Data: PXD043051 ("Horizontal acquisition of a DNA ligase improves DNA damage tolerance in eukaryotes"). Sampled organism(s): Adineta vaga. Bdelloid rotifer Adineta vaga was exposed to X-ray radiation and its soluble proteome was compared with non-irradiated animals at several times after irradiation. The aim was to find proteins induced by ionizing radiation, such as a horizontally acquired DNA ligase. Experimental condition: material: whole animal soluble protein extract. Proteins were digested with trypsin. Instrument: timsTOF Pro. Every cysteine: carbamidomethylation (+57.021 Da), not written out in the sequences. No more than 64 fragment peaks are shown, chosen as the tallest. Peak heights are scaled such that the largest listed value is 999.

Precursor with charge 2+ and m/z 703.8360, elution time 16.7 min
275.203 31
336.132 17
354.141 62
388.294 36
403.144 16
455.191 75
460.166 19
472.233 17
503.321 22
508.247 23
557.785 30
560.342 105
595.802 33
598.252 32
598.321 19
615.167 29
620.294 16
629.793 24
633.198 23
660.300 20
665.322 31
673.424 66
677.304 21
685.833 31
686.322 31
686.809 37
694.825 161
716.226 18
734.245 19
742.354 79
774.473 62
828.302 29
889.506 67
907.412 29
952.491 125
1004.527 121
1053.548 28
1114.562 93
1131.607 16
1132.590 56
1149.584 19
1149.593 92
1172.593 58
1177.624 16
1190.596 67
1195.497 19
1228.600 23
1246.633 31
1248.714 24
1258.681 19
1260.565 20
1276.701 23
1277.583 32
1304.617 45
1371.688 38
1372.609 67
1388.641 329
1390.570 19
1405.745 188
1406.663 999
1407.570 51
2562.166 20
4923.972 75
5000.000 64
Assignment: TDHTPIPHMETK - 0.90
Modifications: none
Elemental formula: C60H95N17O20S
Monoisotopic mass: 1405.6660 Da
Matched intensity: 39%
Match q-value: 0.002
Measured neutral mass: 1405.657 Da
Stretches of unproven order: T1-D2, P5-I6, P7-H8, M9-T11
Peak identities: 508.25 -> y4+ | 742.35 -> y6+ | 952.49 -> y8+ | 1190.60 -> y10+ | 595.80 -> y10++ | 354.14 -> b3+ | 455.19 -> b4+ | 665.32 -> b6+ | 1260.57 -> b11+ | 1172.59 -> y10-H2O+ | 336.13 -> b3-H2O+ | 1406.66 -> prec+